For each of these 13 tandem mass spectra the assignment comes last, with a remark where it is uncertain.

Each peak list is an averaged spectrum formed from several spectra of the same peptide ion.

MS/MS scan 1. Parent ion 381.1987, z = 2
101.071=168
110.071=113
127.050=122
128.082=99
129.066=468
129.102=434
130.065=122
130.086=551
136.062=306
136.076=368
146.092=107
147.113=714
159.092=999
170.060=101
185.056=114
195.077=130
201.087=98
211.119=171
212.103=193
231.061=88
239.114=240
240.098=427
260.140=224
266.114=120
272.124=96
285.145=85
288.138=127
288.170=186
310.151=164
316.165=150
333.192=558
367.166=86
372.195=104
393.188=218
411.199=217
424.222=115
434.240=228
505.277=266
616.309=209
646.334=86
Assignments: {"y4": 434.240, "y5": 505.277, "y6-NH3": 616.309, "b2-H2O": 239.114, "b2-NH3": 240.098, "b3-H2O": 310.151, "a1": 101.071, "precursor-H2O++": 372.195}
First choice: QQAASTR
Confidence: 90%
Theoretical neutral mass: 760.3828 Da | Share of listed intensity explained: 19%

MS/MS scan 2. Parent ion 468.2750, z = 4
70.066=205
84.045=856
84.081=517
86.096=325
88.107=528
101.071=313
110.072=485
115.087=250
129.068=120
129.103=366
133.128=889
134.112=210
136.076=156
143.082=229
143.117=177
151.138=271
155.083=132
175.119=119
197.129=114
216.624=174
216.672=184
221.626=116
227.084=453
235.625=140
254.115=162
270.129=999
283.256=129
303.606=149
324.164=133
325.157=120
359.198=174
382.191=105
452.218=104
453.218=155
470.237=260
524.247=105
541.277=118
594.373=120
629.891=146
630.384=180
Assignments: {"y1": 151.138, "y2": 283.256, "y11++": 594.373, "y12++": 629.891, "b5": 470.237, "b6": 541.277, "y1-H2O": 133.128, "y1-NH3": 134.112, "b3-NH3": 254.115, "b4-H2O": 324.164, "b5-H2O": 452.218, "b6-NH3": 524.247, "a1": 101.071, "imm(Q-NH3)": 84.045, "imm(L/I)": 86.096, "y12++ 13C": 630.384}
First choice: QAAAQAAAGDSLDK(+4)ATLK(+4)K(+4)
Confidence: 90%
Theoretical neutral mass: 1869.0709 Da | Share of listed intensity explained: 41%

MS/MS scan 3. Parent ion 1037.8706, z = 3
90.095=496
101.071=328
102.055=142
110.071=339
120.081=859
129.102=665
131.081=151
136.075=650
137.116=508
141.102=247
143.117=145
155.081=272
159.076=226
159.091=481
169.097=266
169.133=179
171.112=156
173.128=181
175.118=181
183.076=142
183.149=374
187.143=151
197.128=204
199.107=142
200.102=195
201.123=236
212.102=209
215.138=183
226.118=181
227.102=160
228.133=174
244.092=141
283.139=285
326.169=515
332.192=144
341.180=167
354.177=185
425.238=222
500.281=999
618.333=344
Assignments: {"y3": 332.192, "y5": 500.281, "b2": 200.102, "y1-H2O": 129.102, "y2-NH3": 201.123, "b2-NH3": 183.076, "a1": 101.071, "int. GGI": 228.133, "int. EGG": 244.092, "int. PAN": 283.139, "int. PID": 326.169, "int. PANA": 354.177, "int. PIDV": 425.238, "imm(E)": 102.055, "imm(F)": 120.081, "imm(W)": 159.091}
First choice: QAGTPIDVVWPKEGGIFWMDSLAIPANAK
Confidence: 60%

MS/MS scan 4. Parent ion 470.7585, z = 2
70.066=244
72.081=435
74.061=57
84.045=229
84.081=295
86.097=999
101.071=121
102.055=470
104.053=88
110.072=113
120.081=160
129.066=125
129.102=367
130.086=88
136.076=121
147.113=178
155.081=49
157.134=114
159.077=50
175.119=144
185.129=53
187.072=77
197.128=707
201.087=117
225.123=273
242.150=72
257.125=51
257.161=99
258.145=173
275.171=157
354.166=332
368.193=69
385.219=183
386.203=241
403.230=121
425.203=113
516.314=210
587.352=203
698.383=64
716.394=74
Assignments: {"y1": 147.113, "y2": 275.171, "y3": 403.230, "y4": 516.314, "y5": 587.352, "y6": 716.394, "b2": 225.123, "b3": 354.166, "b4": 425.203, "y1-H2O": 129.102, "y1-NH3": 130.086, "y2-H2O": 257.161, "y2-NH3": 258.145, "y3-H2O": 385.219, "y3-NH3": 386.203, "y6-H2O": 698.383, "a1": 84.045, "a2": 197.128, "int. AL-CO": 157.134, "int. AL": 185.129, "int. EA": 201.087, "int. LQ": 242.150, "int. QQ": 257.125, "imm(K-NH3)": 84.081, "imm(L/I)": 86.097, "imm(Q)": 101.071, "imm(E)": 102.055}
First choice: Q(pyro)IEALQQK
Confidence: 99%
Theoretical neutral mass: 939.5025 Da | Share of listed intensity explained: 78%

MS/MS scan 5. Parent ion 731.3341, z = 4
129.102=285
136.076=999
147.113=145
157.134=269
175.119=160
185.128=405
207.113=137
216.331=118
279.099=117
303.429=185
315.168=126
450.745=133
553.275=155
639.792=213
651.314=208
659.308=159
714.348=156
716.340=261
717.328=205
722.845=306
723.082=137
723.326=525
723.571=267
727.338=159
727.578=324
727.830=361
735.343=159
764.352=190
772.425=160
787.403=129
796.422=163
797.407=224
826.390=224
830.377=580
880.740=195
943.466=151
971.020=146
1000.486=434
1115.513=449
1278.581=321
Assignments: {"y1": 175.119, "y4": 553.275, "y5": 716.340, "y6": 830.377, "y7": 943.466, "y8": 1000.486, "y9": 1115.513, "y10": 1278.581, "y10++": 639.792, "y12-H2O++": 722.845, "int. LA-CO": 157.134, "int. LA": 185.128, "int. YD": 279.099, "imm(Y)": 136.076}
First choice: Q(pyro)N(deam)N(deam)MTLDQMRSRLAYDGLNYNTYR
Confidence: 90%
Theoretical neutral mass: 2921.3072 Da | Share of listed intensity explained: 48%

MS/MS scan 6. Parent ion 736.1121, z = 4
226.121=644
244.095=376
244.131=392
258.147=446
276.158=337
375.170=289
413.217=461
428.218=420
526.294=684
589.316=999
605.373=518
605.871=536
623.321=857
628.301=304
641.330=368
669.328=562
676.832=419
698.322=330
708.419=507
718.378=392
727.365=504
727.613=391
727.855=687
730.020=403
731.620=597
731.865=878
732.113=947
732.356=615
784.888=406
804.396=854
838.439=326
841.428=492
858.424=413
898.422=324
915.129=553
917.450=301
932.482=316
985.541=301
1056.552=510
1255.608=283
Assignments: {"y2": 276.158, "y3": 413.217, "y4": 526.294, "y5": 641.330, "y6": 804.396, "y7": 932.482, "y16++": 1056.552, "y20+++": 841.428, "y2-H2O": 258.147, "y5-H2O": 623.321, "b13-H2O++": 727.855, "b14-NH3++": 784.888, "b15-NH3++": 858.424, "precursor-H2O++++": 731.620, "precursor-NH3++++": 731.865, "precursor-NH3++++ 13C": 732.113, "precursor-NH3++++ 13C2": 732.356}
First choice: QAGYDASHPLRFELFYNKYDLHEK
Confidence: 90%
Theoretical neutral mass: 2940.4195 Da | Share of listed intensity explained: 49%

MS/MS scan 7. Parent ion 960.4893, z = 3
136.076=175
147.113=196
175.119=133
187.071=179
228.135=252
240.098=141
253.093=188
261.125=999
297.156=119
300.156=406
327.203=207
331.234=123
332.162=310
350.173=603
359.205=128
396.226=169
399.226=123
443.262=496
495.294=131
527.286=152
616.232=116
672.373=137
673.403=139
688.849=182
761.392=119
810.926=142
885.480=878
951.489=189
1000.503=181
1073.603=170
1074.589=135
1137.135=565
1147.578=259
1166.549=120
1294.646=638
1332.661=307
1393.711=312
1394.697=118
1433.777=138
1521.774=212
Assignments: {"y1": 147.113, "y4": 443.262, "y7": 672.373, "y14": 1433.777, "b2-NH3": 240.098, "b5-H2O": 616.232, "b24-NH3++": 1294.646}
First choice: QQDN(deam)FTQLDVQQHAVEVLLASAPAQK
Confidence: 60%

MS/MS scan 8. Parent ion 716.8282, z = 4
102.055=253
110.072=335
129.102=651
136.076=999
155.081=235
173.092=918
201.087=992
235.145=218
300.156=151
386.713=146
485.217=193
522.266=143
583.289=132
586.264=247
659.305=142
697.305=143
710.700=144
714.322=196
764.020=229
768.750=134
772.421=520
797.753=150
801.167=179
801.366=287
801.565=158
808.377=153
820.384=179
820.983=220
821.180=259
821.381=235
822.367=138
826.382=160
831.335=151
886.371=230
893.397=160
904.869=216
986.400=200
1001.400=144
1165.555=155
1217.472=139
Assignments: {"y5": 659.305, "y19+++": 764.020, "b12++": 714.322, "y1-H2O": 129.102, "imm(E)": 102.055, "imm(H)": 110.072, "imm(Y)": 136.076}
First choice: Q(pyro)NYSVSHNGRWDYGTSELKYYGEK
Confidence: 60%

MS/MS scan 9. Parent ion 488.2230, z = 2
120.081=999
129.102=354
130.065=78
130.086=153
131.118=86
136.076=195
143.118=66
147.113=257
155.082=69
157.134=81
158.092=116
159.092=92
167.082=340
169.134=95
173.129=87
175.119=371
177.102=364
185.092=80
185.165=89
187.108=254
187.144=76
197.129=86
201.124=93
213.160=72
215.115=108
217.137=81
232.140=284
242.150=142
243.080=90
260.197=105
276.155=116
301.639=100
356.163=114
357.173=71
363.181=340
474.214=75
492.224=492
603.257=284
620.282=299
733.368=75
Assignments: {"y1": 175.119, "y2": 232.140, "y3": 363.181, "y4": 492.224, "y5": 620.282, "y6": 733.368, "b2": 243.080, "b3": 356.163, "y1-NH3": 158.092, "y2-NH3": 215.115, "y4-H2O": 474.214, "y5-NH3": 603.257, "y5-H2O++": 301.639}
First choice: Q(pyro)MLQEMGR
Confidence: 99%
Theoretical neutral mass: 974.4314 Da | Share of listed intensity explained: 37%

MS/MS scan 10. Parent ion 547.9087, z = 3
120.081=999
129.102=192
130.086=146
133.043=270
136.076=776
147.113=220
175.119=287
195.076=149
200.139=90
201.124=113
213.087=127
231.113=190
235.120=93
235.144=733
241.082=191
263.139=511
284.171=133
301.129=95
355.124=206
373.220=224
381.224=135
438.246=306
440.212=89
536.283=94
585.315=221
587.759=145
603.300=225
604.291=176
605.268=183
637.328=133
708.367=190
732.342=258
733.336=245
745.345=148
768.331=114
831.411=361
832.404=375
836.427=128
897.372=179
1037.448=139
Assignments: {"y1": 147.113, "y2": 284.171, "y3": 381.224, "y4": 438.246, "y5": 585.315, "y6": 745.345, "y8": 1037.448, "y9++": 587.759, "b2": 241.082, "b3": 355.124, "b5": 605.268, "b6": 768.331, "b7": 897.372, "y1-H2O": 129.102, "y1-NH3": 130.086, "a2": 213.087, "int. PH": 235.120, "int. HY": 301.129, "imm(F)": 120.081, "imm(C(cam))": 133.043, "imm(Y)": 136.076}
First choice: Q(pyro)ENIHYEC(cam)FGPHK
Confidence: 99%
Theoretical neutral mass: 1640.7042 Da | Share of listed intensity explained: 52%

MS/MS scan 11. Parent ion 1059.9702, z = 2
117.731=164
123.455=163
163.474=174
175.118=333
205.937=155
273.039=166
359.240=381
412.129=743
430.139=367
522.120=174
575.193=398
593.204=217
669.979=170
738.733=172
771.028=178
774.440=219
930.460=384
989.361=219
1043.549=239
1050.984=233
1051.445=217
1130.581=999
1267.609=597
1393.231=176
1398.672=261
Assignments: {"y1": 175.118, "y3": 359.240, "y8": 930.460, "y9": 1043.549, "y10": 1130.581, "y12": 1398.672, "b4": 430.139, "b5": 593.204, "b8": 989.361, "b4-H2O": 412.129, "b5-H2O": 575.193, "precursor-NH3++": 1051.445}
First choice: Q(pyro)C(cam)GTYQMHSLQEAQDIAR
Confidence: 99%
Theoretical neutral mass: 2117.9259 Da | Share of listed intensity explained: 63%

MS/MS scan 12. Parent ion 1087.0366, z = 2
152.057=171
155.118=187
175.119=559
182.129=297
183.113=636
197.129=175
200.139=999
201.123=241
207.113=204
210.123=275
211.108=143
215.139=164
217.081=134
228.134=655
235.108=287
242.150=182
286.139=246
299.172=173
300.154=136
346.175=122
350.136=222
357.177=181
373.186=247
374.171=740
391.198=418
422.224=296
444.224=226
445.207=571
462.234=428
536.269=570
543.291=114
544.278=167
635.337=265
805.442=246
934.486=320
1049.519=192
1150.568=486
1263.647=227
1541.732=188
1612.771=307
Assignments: {"y4": 422.224, "y5": 536.269, "y6": 635.337, "y8": 805.442, "y9": 934.486, "y10": 1049.519, "y11": 1150.568, "y12": 1263.647, "y14": 1541.732, "y15": 1612.771, "b2": 228.134, "b3": 391.198, "b4": 462.234, "b2-H2O": 210.123, "b2-NH3": 211.108, "b3-H2O": 373.186, "b3-NH3": 374.171, "b4-H2O": 444.224, "b4-NH3": 445.207, "b5-H2O": 543.291, "b5-NH3": 544.278, "a2": 200.139, "int. IT-H2O": 197.129, "int. YA-CO": 207.113, "int. IT": 215.139, "int. TD": 217.081, "int. YA": 235.108, "int. AVA": 242.150, "int. VAD": 286.139, "int. EGL": 300.154, "int. ADY": 350.136, "int. AVAD": 357.177}
First choice: QVYAVADYITDEGLVNSSTK
Confidence: 99%
Theoretical neutral mass: 2172.0586 Da | Share of listed intensity explained: 81%

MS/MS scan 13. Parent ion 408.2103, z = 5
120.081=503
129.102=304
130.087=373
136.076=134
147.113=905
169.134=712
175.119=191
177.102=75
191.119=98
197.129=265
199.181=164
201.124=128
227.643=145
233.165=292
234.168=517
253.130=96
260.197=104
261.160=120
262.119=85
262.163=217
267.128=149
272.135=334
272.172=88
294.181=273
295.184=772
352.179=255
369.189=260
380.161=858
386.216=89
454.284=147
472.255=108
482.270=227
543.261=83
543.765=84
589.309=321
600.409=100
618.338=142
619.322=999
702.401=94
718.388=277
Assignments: {"y1": 147.113, "y2": 260.197, "y8++": 543.261, "y14+++": 589.309, "b2": 272.135, "b3": 369.189, "b4": 482.270, "y1-H2O": 129.102, "y1-NH3": 130.087, "a4": 454.284, "imm(Y)": 136.076, "y8++ 13C": 543.765}
First choice: RDPIVEEIC(cam)EHVHYIK
Confidence: 90%
Theoretical neutral mass: 2036.0149 Da | Share of listed intensity explained: 30%

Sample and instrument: The sample was sourced from Escherichia coli. Spectra were acquired by HCD fragmentation.